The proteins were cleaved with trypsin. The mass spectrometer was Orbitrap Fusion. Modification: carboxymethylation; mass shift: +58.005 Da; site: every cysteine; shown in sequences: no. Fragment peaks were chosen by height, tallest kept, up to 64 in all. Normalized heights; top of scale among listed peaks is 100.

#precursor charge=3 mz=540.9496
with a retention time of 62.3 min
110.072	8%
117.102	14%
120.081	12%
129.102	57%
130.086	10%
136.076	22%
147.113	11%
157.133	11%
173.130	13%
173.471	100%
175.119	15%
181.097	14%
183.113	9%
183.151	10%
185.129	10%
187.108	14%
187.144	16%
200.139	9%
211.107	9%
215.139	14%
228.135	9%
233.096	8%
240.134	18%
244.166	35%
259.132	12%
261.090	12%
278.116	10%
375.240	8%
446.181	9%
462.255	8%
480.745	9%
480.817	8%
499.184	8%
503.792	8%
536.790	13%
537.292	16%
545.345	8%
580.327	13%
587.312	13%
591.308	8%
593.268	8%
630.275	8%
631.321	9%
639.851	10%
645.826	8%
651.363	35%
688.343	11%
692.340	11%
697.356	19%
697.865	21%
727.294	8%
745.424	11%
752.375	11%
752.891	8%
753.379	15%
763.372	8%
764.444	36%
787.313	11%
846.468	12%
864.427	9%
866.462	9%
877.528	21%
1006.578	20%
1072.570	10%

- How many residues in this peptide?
  14 residues in total.

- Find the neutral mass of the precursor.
  Subtract 1.00728 from the m/z and multiply the result by 3: 1619.827 Da.

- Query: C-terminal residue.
  It is lysine (K).

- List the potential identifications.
  VQDSNAEILANYRK [very high]

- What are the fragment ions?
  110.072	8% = ?
117.102	14% = ?
120.081	12% = ?
129.102	57% = y1-H2O
130.086	10% = y1-NH3
136.076	22% = imm. Y
147.113	11% = y1
157.133	11% = ?
173.130	13% = ?
173.471	100% = ?
175.119	15% = ?
181.097	14% = ?
183.113	9% = ?
183.151	10% = ?
185.129	10% = ?
187.108	14% = ?
187.144	16% = ?
200.139	9% = a2
211.107	9% = b2-NH3
215.139	14% = ?
228.135	9% = b2
233.096	8% = ?
240.134	18% = ?
244.166	35% = ?
259.132	12% = ?
261.090	12% = ?
278.116	10% = ?
375.240	8% = ?
446.181	9% = ?
462.255	8% = ?
480.745	9% = ?
480.817	8% = ?
499.184	8% = ?
503.792	8% = y8++
536.790	13% = ?
537.292	16% = ?
545.345	8% = ?
580.327	13% = y4
587.312	13% = ?
591.308	8% = ?
593.268	8% = ?
630.275	8% = ?
631.321	9% = y11-NH3++
639.851	10% = y11++
645.826	8% = ?
651.363	35% = y5
688.343	11% = y12-H2O++
692.340	11% = ?
697.356	19% = y12++
697.865	21% = ?
727.294	8% = b7-NH3
745.424	11% = ?
752.375	11% = y13-H2O++
752.891	8% = y13-NH3++
753.379	15% = ?
763.372	8% = ?
764.444	36% = y6
787.313	11% = ?
846.468	12% = ?
864.427	9% = ?
866.462	9% = ?
877.528	21% = y7
1006.578	20% = y8
1072.570	10% = ?

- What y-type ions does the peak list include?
  y1, y4, y5, y6, y7, y8, y11 and y12.

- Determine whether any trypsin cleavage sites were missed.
  Yes, 1: after R13.